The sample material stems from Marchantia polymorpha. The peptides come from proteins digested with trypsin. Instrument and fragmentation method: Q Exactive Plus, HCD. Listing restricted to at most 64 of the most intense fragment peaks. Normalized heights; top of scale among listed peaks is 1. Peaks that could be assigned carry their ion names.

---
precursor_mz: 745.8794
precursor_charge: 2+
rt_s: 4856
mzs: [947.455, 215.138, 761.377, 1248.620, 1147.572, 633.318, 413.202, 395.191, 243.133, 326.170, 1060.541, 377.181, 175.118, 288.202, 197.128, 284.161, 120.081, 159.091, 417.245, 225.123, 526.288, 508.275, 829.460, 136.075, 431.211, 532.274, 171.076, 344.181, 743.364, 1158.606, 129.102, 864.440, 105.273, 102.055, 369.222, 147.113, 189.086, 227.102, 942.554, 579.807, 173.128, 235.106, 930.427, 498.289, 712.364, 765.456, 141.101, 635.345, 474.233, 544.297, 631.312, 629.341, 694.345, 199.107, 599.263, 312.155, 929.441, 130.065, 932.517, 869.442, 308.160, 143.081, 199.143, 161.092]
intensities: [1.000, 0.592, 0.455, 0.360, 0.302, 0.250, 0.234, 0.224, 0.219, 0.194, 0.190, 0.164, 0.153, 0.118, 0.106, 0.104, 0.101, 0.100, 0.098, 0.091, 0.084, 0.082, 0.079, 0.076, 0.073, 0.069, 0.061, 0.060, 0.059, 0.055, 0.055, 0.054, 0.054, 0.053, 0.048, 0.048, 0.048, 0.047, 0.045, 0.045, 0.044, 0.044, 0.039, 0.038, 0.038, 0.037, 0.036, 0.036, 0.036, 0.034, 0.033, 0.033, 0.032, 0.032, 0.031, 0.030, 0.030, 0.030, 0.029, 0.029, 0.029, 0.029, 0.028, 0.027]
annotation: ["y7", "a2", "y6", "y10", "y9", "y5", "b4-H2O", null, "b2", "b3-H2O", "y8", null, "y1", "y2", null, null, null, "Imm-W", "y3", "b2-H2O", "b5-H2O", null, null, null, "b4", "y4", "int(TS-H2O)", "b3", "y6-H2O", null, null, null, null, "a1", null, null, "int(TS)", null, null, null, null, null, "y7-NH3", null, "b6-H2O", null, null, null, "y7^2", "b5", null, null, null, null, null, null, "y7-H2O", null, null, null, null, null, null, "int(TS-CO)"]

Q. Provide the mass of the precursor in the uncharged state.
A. It is 1489.744 Da, since (m/z − 1.00728) × 2 gives that value.

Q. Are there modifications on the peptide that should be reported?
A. No modifications to list.

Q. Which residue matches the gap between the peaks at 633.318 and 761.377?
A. The match is glutamine (Q): gap 128.059, residue mass 128.059.

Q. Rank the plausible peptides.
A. EITSLWQTDELR
Probability correct: 0.99

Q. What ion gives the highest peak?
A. Assignment for m/z 947.455: y7, i.e. the last 7 residues (WQTDELR), charge 1+.